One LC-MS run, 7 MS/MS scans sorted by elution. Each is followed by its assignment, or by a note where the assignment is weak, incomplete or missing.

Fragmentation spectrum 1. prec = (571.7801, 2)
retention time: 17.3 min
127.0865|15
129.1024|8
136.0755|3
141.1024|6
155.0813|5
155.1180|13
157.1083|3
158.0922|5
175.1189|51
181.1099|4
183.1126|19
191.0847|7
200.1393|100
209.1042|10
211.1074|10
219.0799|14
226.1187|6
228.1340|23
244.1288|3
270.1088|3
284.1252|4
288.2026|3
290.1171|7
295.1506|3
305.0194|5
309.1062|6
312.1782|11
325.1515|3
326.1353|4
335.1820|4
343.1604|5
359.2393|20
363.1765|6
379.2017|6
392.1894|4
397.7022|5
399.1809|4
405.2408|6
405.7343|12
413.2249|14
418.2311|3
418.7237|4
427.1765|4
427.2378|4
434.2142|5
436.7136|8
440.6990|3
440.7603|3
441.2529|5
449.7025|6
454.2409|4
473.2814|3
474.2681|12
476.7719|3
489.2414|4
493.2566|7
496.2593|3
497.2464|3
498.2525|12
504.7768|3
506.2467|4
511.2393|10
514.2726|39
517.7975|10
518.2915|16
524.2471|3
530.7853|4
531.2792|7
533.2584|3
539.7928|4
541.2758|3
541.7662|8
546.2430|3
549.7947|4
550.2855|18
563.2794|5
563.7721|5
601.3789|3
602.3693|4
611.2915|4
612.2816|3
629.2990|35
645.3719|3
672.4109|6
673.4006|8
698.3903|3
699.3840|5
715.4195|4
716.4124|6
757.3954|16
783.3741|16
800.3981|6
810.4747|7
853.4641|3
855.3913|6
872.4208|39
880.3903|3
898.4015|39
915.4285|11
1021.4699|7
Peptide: NLDK[Carbamyl]DTTHR [low, 55%] or [Carbamyl]-NLDKDTTHR [very low, 35%]
From protein: ABC transporter ABCE1 (PTSG_08465, F2UJS2)
Species: Salpingoeca rosetta
Fragment ions (first sequence):
175.1189 y1
312.1782 y2
413.2249 y3
514.2726 y4
800.3981 y6
915.4285 y7
228.1340 b2
343.1604 b3
157.1083 y1-18
158.0922 y1-17
295.1506 y2-17
496.2593 y4-18
497.2464 y4-17
611.2915 y5-18
783.3741 y6-17
392.1894 y6-17^2
898.4015 y7-17
449.7025 y7-17^2
506.2467 y8-17^2
211.1074 b2-17
325.1515 b3-18
326.1353 b3-17
200.1393 a2

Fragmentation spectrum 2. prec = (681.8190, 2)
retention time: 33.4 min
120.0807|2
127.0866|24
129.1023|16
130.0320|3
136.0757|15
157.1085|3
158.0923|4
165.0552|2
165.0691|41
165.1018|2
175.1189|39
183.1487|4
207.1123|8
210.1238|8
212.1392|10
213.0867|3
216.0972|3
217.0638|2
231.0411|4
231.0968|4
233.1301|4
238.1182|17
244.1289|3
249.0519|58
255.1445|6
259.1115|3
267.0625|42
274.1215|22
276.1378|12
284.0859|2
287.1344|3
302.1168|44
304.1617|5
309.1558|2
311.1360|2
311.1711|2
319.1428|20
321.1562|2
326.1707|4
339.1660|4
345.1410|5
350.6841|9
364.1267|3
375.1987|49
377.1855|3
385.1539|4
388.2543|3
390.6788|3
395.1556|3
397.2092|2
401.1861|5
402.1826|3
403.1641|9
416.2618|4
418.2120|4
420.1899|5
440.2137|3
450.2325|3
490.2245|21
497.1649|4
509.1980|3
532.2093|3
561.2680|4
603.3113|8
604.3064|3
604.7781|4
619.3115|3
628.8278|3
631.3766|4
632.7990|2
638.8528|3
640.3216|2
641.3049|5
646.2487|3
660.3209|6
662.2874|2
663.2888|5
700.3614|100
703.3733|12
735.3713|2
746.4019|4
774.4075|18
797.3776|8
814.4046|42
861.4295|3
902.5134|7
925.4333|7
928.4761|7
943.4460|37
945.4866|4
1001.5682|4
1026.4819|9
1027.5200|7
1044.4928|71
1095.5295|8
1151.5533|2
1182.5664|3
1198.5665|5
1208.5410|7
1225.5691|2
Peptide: M[Oxidation]K[Carbamyl]TENPIDAER [high, 90%]
Mods: oxidation on M1 and carbamylation on K2
Precursor mass error: -0.8 ppm
Share of listed intensity explained: 52%
Bonds covered: 9 of 10
From protein: EFHC1 protein (PTSG_07611, F2UH95)
Species: Salpingoeca rosetta
Fragment ions:
175.1189 y1
304.1617 y2
375.1987 y3
490.2245 y4
603.3113 y5
700.3614 y6
350.6841 y6^2
814.4046 y7
943.4460 y8
1044.4928 y9
319.1428 b2
420.1899 b3
157.1085 y1-18
158.0923 y1-17
287.1344 y2-17
797.3776 y7-17
925.4333 y8-18
1026.4819 y9-18
1198.5665 y10-17
255.1445 b2-64
302.1168 b2-17
402.1826 b3-18
403.1641 b3-17
532.2093 b4-17
646.2487 b5-17
213.0867 int. TE-18
231.0968 int. TE
326.1707 int. PID
345.1410 int. TEN
397.2092 int. PIDA
440.2137 int. NPID

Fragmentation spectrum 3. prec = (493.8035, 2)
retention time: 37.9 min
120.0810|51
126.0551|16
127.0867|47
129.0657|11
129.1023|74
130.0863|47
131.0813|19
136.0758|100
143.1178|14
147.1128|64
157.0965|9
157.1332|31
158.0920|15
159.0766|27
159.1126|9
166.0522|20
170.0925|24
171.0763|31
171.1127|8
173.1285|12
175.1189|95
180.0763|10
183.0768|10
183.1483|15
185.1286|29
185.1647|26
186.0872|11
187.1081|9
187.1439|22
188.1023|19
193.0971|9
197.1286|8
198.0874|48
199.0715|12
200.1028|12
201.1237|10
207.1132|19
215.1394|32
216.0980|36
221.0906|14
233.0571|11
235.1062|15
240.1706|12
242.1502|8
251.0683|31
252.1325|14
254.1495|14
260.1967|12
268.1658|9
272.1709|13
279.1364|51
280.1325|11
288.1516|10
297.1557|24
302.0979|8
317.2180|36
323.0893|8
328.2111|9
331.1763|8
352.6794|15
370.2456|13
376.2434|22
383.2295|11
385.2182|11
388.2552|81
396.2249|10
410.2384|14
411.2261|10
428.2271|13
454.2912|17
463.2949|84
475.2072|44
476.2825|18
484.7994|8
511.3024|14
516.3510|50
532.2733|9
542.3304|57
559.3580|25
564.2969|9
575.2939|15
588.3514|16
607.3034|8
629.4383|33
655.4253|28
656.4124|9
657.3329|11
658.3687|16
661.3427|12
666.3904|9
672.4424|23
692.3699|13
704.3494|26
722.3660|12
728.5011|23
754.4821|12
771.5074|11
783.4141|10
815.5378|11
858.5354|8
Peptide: QSVIK[Carbamyl]AGIK [high, 90%]
Mods: carbamylation on K5
Precursor mass error: +0.4 ppm
Share of listed intensity explained: 29%
Bonds covered: 8 of 8
From protein: Proteasome 26S non-ATPase subunit 3 (PTSG_02100, F2U2M6)
Species: Salpingoeca rosetta
Fragment ions:
147.1128 y1
260.1967 y2
317.2180 y3
388.2552 y4
559.3580 y5
672.4424 y6
771.5074 y7
858.5354 y8
216.0980 b2
129.1023 y1-18
130.0863 y1-17
370.2456 y4-18
542.3304 y5-17
328.2111 y6-17^2
754.4821 y7-17
198.0874 b2-18
199.0715 b2-17
297.1557 b3-18
410.2384 b4-18
411.2261 b4-17
188.1023 a2
484.7994 precursor-18^2
242.1502 int. AGI

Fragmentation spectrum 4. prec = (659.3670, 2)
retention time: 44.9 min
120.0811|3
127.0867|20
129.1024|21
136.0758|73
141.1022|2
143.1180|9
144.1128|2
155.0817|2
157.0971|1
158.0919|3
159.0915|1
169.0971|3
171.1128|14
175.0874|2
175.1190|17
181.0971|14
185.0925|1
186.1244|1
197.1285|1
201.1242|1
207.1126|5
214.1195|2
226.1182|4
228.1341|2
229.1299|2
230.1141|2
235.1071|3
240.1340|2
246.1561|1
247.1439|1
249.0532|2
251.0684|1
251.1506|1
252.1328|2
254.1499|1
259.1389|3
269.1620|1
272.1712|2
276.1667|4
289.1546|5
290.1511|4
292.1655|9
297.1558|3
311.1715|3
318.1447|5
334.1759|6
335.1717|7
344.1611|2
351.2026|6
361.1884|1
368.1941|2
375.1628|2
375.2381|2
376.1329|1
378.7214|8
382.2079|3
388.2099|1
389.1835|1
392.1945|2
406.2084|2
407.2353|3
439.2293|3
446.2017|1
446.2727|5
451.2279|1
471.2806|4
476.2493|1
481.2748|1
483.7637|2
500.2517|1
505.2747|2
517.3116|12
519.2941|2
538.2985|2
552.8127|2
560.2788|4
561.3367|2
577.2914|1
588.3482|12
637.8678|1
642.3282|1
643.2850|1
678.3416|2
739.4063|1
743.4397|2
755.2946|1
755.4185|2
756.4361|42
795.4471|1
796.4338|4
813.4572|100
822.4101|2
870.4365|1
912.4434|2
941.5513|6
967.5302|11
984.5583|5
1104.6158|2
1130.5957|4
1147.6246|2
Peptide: VAYK[Carbamyl]GPAAAAVTR [high, 90%]
Mods: carbamylation on K4
Precursor mass error: -0.5 ppm
Share of listed intensity explained: 72%
Bonds covered: 10 of 12
From protein: Uncharacterized protein (PTSG_01884, F2TZ85)
Species: Salpingoeca rosetta
Fragment ions:
175.1190 y1
276.1667 y2
375.2381 y3
446.2727 y4
517.3116 y5
588.3482 y6
756.4361 y8
378.7214 y8^2
813.4572 y9
407.2353 y9^2
984.5583 y10
1147.6246 y11
171.1128 b2
334.1759 b3
505.2747 b4
158.0919 y1-17
259.1389 y2-17
739.4063 y8-17
795.4471 y9-18
796.4338 y9-17
967.5302 y10-17
1130.5957 y11-17
642.3282 b6-17
143.1180 a2
127.0867 int. GP-28
141.1022 int. PA-28
155.0817 int. GP
169.0971 int. PA
201.1242 int. VT
207.1126 int. AY-28
214.1195 int. AAA
226.1182 int. GPA
229.1299 int. K[Carbamyl]G
235.1071 int. AY
240.1340 int. PAA
297.1558 int. GPAA
311.1715 int. PAAA
335.1717 int. YK[Carbamyl]
382.2079 int. PAAAA
392.1945 int. YK[Carbamyl]G
406.2084 int. AYK[Carbamyl]
481.2748 int. PAAAAV
136.0758 immonium Y

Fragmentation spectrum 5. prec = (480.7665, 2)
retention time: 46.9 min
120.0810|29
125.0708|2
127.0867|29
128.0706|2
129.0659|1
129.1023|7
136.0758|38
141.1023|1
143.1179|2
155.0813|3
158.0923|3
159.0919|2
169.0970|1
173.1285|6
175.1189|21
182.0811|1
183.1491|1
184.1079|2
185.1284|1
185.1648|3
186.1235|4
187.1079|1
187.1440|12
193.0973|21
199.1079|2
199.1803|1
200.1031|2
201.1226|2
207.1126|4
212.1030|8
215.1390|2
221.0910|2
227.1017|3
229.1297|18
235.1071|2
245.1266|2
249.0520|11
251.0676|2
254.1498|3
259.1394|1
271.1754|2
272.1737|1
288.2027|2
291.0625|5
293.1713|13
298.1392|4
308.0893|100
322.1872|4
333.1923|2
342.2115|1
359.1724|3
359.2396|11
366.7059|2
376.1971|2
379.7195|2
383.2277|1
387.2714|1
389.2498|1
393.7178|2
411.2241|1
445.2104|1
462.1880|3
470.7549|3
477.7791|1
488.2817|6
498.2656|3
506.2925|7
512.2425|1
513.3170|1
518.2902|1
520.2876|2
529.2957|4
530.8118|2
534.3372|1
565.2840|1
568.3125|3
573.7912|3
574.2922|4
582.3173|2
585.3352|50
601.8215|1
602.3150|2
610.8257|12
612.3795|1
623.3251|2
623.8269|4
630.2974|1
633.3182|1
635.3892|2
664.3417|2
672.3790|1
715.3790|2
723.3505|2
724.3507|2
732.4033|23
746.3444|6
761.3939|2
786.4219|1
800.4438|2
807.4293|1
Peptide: GK[Carbamyl]FPEAIR [moderate, 80%] or [Carbamyl]-GKFPEAIR [very low, 5%]
From protein: Nuclear pore protein (PTSG_11587, F2TWJ9)
Species: Salpingoeca rosetta
Fragment ions (first sequence):
175.1189 y1
288.2027 y2
359.2396 y3
488.2817 y4
585.3352 y5
293.1713 y5^2
732.4033 y6
366.7059 y6^2
229.1297 b2
376.1971 b3
786.4219 b7
158.0923 y1-17
271.1754 y2-17
342.2115 y3-17
568.3125 y5-17
715.3790 y6-17
212.1030 b2-17
359.1724 b3-17
298.1392 int. PEA
411.2241 int. PEAI
445.2104 int. FPEA
120.0810 immonium F

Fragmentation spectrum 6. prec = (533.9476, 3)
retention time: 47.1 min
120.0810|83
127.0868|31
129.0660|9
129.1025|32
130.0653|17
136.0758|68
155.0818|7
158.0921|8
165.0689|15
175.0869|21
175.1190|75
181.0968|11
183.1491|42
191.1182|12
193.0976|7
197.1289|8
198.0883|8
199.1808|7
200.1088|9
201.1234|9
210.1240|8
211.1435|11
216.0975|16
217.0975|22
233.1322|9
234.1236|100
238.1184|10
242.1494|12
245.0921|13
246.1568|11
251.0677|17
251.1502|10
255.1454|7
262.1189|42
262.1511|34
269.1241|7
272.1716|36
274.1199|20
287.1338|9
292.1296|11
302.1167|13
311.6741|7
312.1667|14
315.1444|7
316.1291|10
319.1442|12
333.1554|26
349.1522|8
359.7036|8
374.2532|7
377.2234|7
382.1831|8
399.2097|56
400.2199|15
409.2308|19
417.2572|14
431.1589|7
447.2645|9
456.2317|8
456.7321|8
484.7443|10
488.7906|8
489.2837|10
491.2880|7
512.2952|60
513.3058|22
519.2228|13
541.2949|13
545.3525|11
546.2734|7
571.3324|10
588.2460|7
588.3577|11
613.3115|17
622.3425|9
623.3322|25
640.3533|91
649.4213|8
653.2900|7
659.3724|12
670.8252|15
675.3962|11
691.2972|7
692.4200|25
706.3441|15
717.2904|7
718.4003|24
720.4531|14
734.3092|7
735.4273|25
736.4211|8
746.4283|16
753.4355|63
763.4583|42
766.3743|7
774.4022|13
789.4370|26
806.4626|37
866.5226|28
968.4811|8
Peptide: M[Oxidation]K[Carbamyl]EASQLLQLHSR [moderate, 75%] or [Carbamyl]-M[Oxidation]KEASQLLQLHSR [very low, 15%]
From protein: Nuclear pore complex protein Nup85 (PTSG_07107, F2UE29)
Species: Salpingoeca rosetta
Fragment ions (first sequence):
175.1190 y1
262.1511 y2
399.2097 y3
200.1088 y3^2
512.2952 y4
640.3533 y5
753.4355 y6
377.2234 y6^2
866.5226 y7
319.1442 b2
519.2228 b4
734.3092 b6
158.0921 y1-17
382.1831 y3-17
622.3425 y5-18
623.3322 y5-17
311.6741 y5-18^2
312.1667 y5-17^2
735.4273 y6-18
488.7906 y8-18^2
489.2837 y8-17^2
255.1454 b2-64
302.1167 b2-17
431.1589 b3-17
588.2460 b5-18
717.2904 b6-17
269.1241 int. ASQ-18
287.1338 int. ASQ
400.2199 int. ASQL

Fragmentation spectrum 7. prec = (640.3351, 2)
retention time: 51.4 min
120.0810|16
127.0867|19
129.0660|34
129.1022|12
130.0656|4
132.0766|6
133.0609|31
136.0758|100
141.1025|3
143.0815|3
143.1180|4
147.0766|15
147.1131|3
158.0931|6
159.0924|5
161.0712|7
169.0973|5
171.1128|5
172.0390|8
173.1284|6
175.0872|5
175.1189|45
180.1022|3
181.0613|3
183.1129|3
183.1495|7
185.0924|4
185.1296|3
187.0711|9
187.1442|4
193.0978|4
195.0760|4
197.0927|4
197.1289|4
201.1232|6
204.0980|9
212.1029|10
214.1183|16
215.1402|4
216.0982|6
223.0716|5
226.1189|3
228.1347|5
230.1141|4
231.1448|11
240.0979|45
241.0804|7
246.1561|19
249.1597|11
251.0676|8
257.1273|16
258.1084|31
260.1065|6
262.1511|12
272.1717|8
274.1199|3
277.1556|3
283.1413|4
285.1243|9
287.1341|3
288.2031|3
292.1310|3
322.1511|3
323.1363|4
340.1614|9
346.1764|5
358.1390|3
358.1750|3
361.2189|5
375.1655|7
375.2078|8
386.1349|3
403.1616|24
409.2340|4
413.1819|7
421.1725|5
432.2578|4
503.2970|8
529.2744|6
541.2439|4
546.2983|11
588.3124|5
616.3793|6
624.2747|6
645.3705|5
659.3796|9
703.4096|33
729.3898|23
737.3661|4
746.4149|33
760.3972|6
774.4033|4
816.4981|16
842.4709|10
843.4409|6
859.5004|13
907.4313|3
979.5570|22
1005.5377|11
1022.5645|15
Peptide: EQYLSLK[Carbamyl]EAR [high, 90%]
Mods: carbamylation on K7
Precursor mass error: -0.9 ppm
Share of listed intensity explained: 44%
Bonds covered: 7 of 9
From protein: SH2 domain-containing protein (PTSG_04184, F2U6U5)
Species: Salpingoeca rosetta
Fragment ions:
175.1189 y1
246.1561 y2
546.2983 y4
659.3796 y5
746.4149 y6
859.5004 y7
1022.5645 y8
258.1084 b2
421.1725 b3
158.0931 y1-17
358.1750 y3-17
529.2744 y4-17
729.3898 y6-17
842.4709 y7-17
1005.5377 y8-17
240.0979 b2-18
241.0804 b2-17
403.1616 b3-18
230.1141 a2
173.1284 int. LS-28
183.1129 int. LS-18
201.1232 int. LS
249.1597 int. YL-28
277.1556 int. YL
292.1310 int. QY
136.0758 immonium Y

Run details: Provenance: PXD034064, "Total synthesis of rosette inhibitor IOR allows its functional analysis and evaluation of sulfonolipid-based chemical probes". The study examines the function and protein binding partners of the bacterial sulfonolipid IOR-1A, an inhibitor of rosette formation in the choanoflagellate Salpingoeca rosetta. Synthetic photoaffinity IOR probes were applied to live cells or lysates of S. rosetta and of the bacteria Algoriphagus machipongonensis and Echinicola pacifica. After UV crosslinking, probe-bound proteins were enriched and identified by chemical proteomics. Cleaved with trypsin.